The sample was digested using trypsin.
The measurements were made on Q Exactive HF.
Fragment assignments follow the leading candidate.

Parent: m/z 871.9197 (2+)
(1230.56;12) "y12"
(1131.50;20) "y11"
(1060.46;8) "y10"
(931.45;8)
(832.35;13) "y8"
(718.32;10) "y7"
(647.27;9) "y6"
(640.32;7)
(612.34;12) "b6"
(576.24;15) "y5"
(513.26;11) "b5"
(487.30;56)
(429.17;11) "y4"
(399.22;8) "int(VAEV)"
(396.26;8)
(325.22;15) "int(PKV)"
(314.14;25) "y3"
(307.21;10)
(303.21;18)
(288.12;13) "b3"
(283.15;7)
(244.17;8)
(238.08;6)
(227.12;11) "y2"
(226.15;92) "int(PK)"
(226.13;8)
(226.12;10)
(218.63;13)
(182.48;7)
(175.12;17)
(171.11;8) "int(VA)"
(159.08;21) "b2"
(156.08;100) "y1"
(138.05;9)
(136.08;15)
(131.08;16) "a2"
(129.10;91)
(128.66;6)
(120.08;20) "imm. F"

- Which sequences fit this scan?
  - SAEPKVAEVNAAFDSAH	99%